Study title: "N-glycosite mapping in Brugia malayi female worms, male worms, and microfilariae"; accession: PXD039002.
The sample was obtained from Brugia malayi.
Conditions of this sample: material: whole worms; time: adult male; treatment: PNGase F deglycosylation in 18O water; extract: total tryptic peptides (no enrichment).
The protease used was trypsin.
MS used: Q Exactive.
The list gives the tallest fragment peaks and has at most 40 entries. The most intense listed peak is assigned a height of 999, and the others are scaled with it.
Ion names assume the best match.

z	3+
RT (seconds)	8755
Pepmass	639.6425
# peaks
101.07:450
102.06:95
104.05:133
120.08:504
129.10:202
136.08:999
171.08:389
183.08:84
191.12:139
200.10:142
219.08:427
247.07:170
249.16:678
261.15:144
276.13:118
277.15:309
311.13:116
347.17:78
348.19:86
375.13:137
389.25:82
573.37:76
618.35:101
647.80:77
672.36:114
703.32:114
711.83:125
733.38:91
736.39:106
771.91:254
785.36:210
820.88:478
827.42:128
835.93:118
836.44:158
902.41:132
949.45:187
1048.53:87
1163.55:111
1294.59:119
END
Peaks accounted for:
| m/z | ion |
|---|---|
| 101.07 | imm(Q) |
| 102.06 | imm(E) |
| 104.05 | imm(M) |
| 120.08 | imm(F) |
| 129.10 | y1-18 |
| 136.08 | imm(Y) |
| 219.08 | int(MD-28) |
| 247.07 | int(MD) |
| 249.16 | a2 |
| 276.13 | int(FQ) |
| 277.15 | b2 |
| 347.17 | int(AFQ) |
| 348.19 | b3 |
| 375.13 | int(QMD) |
| 618.35 | y5 |
| 647.80 | y11^2+ |
| 703.32 | y12-17^2+ |
| 711.83 | y12^2+ |
| 733.38 | y6 |
| 785.36 | y13^2+ |
| 820.88 | y14^2+ |
| 902.41 | y15^2+ |
| 949.45 | y8 |
| 1048.53 | y9 |
| 1163.55 | y10 |
| 1294.59 | y11 |
Top candidate: LYAFQMDVTDDESVRK
Chance of being right: 99%
Molecular formula: C83H129N21O29S
Theoretical neutral mass: 1915.8986 Da
Intensity explained: 75%
Bonds covered: 10 of 15
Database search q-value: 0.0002
Residues the ladder does not order: T9-D10, E12-K16